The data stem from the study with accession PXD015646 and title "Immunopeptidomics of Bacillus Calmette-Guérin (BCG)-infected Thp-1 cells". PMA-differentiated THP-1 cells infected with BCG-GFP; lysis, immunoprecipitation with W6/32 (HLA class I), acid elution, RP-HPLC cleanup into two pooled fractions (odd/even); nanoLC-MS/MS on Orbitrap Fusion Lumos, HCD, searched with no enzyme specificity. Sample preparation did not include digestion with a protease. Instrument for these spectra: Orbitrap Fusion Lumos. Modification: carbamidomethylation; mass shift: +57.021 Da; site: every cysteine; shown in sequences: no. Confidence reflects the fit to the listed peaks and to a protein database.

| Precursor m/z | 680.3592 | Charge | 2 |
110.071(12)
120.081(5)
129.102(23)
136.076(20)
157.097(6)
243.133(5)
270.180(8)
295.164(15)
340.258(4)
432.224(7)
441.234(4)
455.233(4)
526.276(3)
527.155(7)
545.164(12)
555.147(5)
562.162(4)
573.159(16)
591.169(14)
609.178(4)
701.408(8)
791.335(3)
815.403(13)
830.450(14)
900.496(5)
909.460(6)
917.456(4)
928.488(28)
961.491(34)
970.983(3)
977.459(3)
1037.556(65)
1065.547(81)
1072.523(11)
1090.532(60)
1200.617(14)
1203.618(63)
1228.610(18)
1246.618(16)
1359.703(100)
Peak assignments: 295.164 is y2+, 432.224 is y3+, 701.408 is y5+, 830.450 is y6+, 961.491 is y7+, 1090.532 is y8+, 1203.618 is y9+, 157.097 is b2+, 270.180 is b3+, 815.403 is b7+, 928.488 is b8+, 1065.547 is b9+, 1228.610 is b10+, 1072.523 is y8-H2O+, 129.102 is a2+, 900.496 is a8+, 1037.556 is a9+, 1200.617 is a10+, 1359.703 is precursor+, 243.133 is int. LE, 110.071 is H immonium, 136.076 is Y immonium
Peptide: GVLEMERLHYI
Match confidence: 0.99
Other possibilities: none
PTMs: none
Monoisotopic mass: 1358.7017 Da
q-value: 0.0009
Source protein: Solute carrier family 15 member 3 (SLC15A3, Q8IY34)
Measured neutral mass: 1358.704 Da